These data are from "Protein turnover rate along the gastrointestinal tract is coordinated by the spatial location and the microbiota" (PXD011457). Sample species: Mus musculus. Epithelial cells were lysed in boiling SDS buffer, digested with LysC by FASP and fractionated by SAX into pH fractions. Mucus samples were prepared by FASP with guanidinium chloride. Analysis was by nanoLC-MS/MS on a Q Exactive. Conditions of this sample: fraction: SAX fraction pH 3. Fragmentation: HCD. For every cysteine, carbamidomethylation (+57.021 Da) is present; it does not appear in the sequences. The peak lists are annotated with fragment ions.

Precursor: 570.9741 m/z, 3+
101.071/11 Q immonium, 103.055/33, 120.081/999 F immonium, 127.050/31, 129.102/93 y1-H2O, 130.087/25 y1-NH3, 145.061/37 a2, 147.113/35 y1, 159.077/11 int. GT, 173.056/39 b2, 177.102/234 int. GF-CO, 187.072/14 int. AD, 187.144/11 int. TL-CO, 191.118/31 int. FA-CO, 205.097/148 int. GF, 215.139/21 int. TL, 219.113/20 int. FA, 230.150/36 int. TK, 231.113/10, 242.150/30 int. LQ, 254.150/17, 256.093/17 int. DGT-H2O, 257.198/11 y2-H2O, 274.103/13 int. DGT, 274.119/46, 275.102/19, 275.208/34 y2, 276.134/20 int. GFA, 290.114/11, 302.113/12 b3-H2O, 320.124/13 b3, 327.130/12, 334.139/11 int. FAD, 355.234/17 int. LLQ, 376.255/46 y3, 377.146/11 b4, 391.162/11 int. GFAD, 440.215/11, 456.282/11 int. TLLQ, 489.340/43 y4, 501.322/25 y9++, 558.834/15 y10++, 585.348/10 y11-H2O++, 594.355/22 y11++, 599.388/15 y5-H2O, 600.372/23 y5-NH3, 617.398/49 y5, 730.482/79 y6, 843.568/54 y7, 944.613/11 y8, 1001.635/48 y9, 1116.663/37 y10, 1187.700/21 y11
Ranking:
#1 DGFGFADGTLLQLTKK (very high, 99%)
Molecular formula: C78H123N19O24
Theoretical neutral mass: 1709.8988 Da
Mass error: +1.0 ppm
Matched intensity: 93%
Bonds covered: 14 of 15
Protein match: Ectonucleoside triphosphate diphosphohydrolase 5 (Entpd5, Q9WUZ9)
Residues whose order the peaks leave open: D1-G2